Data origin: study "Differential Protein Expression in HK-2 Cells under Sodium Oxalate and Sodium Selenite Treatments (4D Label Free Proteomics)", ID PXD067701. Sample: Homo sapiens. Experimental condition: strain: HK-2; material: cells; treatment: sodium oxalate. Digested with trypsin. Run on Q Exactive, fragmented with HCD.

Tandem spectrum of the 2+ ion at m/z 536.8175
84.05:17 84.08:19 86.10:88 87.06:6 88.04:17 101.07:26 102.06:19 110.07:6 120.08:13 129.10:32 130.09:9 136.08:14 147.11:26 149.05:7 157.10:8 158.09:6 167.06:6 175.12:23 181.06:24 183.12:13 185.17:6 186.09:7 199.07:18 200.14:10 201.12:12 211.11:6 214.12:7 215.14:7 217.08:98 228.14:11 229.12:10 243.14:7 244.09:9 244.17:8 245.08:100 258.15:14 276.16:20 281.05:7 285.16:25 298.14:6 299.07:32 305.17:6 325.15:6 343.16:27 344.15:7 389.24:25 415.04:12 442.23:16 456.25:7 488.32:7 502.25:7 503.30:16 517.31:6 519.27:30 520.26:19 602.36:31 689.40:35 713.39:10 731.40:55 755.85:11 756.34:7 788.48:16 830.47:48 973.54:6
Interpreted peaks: 84.05 = imm. Q-17, 86.10 = imm. L/I, 101.07 = imm. Q, 129.10 = a2, 157.10 = b2, 158.09 = y1-17, 175.12 = y1, 285.16 = b3, 503.30 = y4, 602.36 = y5, 689.40 = y6, 788.48 = y7, 973.54 = y9
Ranked matches:
1. VGQVSVSLQR	99%
PTMs: none; Calculated monoisotopic mass: 1071.6037 Da; Error: +15.6 ppm; Explained intensity: 27%; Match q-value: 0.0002; Source protein: Integrin alpha-V (ITGAV, P06756); Residues: 342-351; Peptide ends: one end was not made by the enzyme; Order taken from the database: S7-Q9